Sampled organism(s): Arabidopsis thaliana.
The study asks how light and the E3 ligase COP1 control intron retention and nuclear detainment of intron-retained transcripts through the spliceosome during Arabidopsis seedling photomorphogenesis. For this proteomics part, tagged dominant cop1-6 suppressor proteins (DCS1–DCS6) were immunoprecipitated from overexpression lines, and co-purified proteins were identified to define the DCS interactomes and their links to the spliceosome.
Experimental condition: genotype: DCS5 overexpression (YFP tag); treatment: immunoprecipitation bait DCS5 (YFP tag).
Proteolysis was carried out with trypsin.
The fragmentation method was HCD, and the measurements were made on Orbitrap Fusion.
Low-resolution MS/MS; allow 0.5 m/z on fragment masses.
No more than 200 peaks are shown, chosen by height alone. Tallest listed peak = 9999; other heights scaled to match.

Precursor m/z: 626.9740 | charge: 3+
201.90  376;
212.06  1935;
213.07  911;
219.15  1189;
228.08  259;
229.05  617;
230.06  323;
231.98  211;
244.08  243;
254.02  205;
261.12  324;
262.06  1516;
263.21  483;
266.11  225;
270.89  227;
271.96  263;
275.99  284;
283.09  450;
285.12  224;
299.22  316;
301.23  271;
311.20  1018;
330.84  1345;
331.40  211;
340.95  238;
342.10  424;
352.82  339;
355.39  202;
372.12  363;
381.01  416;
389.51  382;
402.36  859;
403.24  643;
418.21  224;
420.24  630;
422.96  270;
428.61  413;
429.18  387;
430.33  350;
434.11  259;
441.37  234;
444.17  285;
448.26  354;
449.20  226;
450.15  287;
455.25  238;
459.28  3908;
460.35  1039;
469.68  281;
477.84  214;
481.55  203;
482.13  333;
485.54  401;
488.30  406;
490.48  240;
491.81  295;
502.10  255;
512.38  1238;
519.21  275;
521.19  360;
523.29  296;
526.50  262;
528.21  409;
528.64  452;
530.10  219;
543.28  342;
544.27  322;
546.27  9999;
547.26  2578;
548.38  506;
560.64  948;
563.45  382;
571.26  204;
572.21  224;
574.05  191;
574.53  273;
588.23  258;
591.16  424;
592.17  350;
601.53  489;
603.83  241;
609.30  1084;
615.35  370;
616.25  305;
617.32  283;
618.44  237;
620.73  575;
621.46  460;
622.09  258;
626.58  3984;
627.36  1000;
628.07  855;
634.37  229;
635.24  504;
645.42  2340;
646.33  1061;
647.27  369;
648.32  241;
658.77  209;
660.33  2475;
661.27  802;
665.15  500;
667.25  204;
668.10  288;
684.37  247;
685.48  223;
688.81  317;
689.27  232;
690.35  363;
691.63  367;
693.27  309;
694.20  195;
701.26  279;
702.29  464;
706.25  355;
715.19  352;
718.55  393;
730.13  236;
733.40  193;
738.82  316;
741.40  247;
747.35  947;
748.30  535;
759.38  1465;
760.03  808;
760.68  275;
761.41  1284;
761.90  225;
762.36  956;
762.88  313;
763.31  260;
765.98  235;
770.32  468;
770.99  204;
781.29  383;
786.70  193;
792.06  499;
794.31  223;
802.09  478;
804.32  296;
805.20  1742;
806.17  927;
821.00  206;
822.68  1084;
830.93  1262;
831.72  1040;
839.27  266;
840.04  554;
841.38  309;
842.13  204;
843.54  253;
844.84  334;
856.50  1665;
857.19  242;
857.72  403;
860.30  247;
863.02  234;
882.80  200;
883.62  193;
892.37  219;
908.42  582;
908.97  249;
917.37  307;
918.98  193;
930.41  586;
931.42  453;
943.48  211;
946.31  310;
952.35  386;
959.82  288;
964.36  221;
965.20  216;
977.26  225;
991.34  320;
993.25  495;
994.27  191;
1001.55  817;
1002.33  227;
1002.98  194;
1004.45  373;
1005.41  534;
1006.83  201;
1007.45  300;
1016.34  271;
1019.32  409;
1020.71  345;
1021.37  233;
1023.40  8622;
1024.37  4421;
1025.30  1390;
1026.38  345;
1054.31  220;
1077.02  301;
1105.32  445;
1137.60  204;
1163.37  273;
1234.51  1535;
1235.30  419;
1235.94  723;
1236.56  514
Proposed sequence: AFVDRGDFDPNVSGGVAR, near certain
Formula: C81H123N25O27
Monoisotopic mass: 1877.9020 Da
Error: -1.0 ppm
Intensity explained: 36%
Backbone bonds with an ion: 9 of 17
Neutral mass: 1877.900 Da
What each peak is: b2 at 219.15 | y4 at 402.36 | y5 at 459.28 | y5 M+1 at 460.35 | b9²⁺ at 512.38 | y6 at 546.27 | y6 M+1 at 547.26 | b10²⁺ at 560.64 | y7 at 645.42 | y8 at 759.38 | b7 at 761.41 | y16²⁺ at 830.93 | y9 at 856.50 | b8 at 908.42 | b9 at 1023.40 | b9 M+1 at 1024.37 | b11 at 1234.51